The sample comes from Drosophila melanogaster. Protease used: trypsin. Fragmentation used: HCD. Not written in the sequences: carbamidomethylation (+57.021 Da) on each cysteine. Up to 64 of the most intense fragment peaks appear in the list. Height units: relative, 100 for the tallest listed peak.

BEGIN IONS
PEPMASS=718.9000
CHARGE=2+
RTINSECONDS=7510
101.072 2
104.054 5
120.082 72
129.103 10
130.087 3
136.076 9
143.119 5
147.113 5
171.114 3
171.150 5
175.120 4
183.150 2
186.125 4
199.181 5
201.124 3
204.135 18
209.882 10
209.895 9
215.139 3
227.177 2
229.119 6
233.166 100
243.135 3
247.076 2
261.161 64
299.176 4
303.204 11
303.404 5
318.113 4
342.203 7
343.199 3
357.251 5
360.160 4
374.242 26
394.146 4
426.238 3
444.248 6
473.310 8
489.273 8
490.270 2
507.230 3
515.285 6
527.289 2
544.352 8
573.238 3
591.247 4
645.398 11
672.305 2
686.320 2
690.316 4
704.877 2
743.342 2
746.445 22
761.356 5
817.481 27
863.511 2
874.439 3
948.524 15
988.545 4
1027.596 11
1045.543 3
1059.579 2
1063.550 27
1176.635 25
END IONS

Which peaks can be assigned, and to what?
ion	m/z
a2	233.166
imm. F	120.082
b2	261.161
y9	817.481
b10	1063.550
b3	374.242
y12	1176.635
y8	746.445
y2	204.135
y10	948.524
y3	303.204
y7	645.398
y1-H2O	129.103
y5	473.310
y6	544.352
b4	489.273
int. LLD	342.203
int. LD	229.119
imm. M	104.054
y1	147.113
int. LL-CO	199.181
int. AV-CO	143.119
int. LDM	360.160
y2-H2O	186.125
int. DMA	318.113
int. TAVA	343.199
int. LD-CO	201.124
int. AV	171.114
b10-H2O	1045.543
y1-NH3	130.087
int. LL	227.177
int. DM	247.076

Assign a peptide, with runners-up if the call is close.
FLLDMATTAVAVGK (prob. 0.99)

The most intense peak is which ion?
The peak at m/z 233.166 belongs to a2, i.e. the first 2 residues (FL), charge 1+, minus CO.

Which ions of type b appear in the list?
b2, b3, b4 and b10.

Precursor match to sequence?
The error is +7.6 ppm relative to the theoretical m/z of 718.8945.